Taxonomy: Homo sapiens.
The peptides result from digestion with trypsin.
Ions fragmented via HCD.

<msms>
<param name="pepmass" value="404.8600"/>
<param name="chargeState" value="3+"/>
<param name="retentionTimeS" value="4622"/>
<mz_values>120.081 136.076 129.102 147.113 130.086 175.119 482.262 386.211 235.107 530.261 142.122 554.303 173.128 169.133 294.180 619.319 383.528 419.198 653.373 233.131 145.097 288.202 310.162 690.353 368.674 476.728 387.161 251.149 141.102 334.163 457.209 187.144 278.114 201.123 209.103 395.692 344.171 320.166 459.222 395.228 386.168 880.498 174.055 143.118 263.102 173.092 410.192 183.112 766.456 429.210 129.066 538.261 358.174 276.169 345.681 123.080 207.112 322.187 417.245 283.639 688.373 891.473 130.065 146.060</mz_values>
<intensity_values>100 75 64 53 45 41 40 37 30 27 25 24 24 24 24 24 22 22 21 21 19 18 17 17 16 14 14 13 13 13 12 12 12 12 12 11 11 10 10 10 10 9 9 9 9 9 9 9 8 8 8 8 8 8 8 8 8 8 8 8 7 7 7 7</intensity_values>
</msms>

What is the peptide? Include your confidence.
M(+15.99)IDFAHSTFK [near certain]

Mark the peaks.
120.081 [imm(F)]; 129.102 [y1-H2O]; 130.086 [y1-NH3]; 147.113 [y1]; 233.131 [a2]; 276.169 [y2-H2O]; 294.180 [y2]; 310.162 [y5(2+)]; 345.681 [y6(2+)]; 383.528 [p-CH4SO(3+)]; 395.228 [y3]; 459.222 [b4-CH4SO]; 476.728 [y8(2+)]; 482.262 [y4]; 530.261 [b5-CH4SO]; 619.319 [y5]; 690.353 [y6]